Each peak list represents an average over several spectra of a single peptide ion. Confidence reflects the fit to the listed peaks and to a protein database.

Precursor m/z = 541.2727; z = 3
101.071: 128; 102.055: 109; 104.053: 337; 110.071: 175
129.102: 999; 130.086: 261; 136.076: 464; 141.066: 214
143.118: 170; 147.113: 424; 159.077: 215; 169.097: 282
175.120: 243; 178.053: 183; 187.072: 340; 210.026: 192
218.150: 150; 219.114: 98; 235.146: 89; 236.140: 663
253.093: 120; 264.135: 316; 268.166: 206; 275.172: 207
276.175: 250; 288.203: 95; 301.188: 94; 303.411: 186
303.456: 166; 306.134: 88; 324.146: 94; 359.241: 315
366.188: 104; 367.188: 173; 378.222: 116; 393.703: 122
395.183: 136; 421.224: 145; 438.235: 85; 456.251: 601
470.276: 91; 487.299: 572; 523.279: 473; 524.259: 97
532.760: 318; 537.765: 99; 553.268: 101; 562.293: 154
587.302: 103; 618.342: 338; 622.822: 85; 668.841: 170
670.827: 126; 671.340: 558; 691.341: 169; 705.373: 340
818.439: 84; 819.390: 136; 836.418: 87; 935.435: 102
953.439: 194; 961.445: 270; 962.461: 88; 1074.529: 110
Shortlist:
#1 GEVKKEDMSMQAIR (secure)
Calculated monoisotopic mass: 1620.7964 Da; Source protein: Membrane-bound lytic murein transglycosylase A (mltA, P0A935); Protein's organism: Escherichia coli; Residues the ladder does not order: G1-E2, K4-D7
Peaks accounted for:
101.071: 128 imm. Q; 102.055: 109 imm. E; 104.053: 337 imm. M; 110.071: 175 ?
129.102: 999 ?; 130.086: 261 ?; 136.076: 464 ?; 141.066: 214 ?
143.118: 170 ?; 147.113: 424 ?; 159.077: 215 a2; 169.097: 282 ?
175.120: 243 y1; 178.053: 183 ?; 187.072: 340 b2; 210.026: 192 ?
218.150: 150 ?; 219.114: 98 ?; 235.146: 89 ?; 236.140: 663 ?
253.093: 120 ?; 264.135: 316 ?; 268.166: 206 ?; 275.172: 207 ?
276.175: 250 ?; 288.203: 95 y2; 301.188: 94 ?; 303.411: 186 ?
303.456: 166 ?; 306.134: 88 ?; 324.146: 94 ?; 359.241: 315 y3
366.188: 104 ?; 367.188: 173 ?; 378.222: 116 ?; 393.703: 122 b7^2
395.183: 136 ?; 421.224: 145 ?; 438.235: 85 ?; 456.251: 601 ?
470.276: 91 y4-17; 487.299: 572 y4; 523.279: 473 ?; 524.259: 97 ?
532.760: 318 ?; 537.765: 99 ?; 553.268: 101 ?; 562.293: 154 ?
587.302: 103 ?; 618.342: 338 y5; 622.822: 85 ?; 668.841: 170 y11^2
670.827: 126 ?; 671.340: 558 ?; 691.341: 169 ?; 705.373: 340 y6
818.439: 84 ?; 819.390: 136 y7-17; 836.418: 87 y7; 935.435: 102 ?
953.439: 194 ?; 961.445: 270 ?; 962.461: 88 ?; 1074.529: 110 ?

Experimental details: This sample is of Escherichia coli origin. Fragmentation method: HCD.